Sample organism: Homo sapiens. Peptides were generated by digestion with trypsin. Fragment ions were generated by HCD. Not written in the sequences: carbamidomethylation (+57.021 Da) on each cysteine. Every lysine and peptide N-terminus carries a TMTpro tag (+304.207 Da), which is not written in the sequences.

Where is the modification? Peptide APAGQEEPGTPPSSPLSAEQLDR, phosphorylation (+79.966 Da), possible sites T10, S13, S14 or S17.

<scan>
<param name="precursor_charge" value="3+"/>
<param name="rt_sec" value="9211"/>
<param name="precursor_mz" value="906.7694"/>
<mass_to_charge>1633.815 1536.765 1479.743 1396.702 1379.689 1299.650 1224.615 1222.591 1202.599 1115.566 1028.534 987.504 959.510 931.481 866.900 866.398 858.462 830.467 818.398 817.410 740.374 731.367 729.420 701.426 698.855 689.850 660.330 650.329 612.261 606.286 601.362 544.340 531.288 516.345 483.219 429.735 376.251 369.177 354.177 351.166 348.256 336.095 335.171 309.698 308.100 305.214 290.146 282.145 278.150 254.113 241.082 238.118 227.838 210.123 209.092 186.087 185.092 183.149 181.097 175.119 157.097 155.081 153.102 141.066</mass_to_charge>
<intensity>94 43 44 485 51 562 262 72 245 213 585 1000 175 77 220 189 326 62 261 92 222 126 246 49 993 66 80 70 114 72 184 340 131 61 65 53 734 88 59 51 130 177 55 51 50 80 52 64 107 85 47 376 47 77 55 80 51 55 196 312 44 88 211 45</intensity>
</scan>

The location is T10: APAGQEEPGT[Phospho]PPSSPLSAEQLDR. What is seen for y13++ at 698.855, y12 at 1299.650 and y13 at 1396.702 fits T10 and does not fit S13. The signal assigned to y13++ at 698.855, y12 at 1299.650 and y13 at 1396.702 is compatible with T10 and not with S14. T10 fits y13++ at 698.855, y9 at 1028.534 and y12 at 1299.650; the alternative, S17, fails to.

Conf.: 99%
Assigned peaks: PG internal 155.08, PS-CO internal 157.10, y1 175.12, PS internal 185.09, GQ internal 186.09, PPS internal 282.15, y2 290.15, tag ion 305.21, PGT[Phospho] internal 336.10, a1 348.26, PAGQ internal 354.18, PPSS internal 369.18, b1 376.25, PAGQE internal 483.22, a3 516.35, y4 531.29, b3 544.34, b4 601.36, PAGQEE internal 612.26, y12++ 650.33, y5 660.33, y13-H2O++ 689.85, y13++ 698.86, a5 701.43, b5 729.42, y6 731.37, y14-H3PO4++ 740.37, y16-H3PO4++ 817.41, y7 818.40, a6 830.47, b6 858.46, y16++ 866.40, y16++ isotope 866.90, y8 931.48, a7 959.51, b7 987.50, y9 1028.53, y10 1115.57, y11 1202.60, b10-H3PO4 1224.62, y12 1299.65, y13-NH3 1379.69, y13 1396.70, y14-H3PO4 1479.74, y15-H3PO4 1536.77, y16-H3PO4 1633.82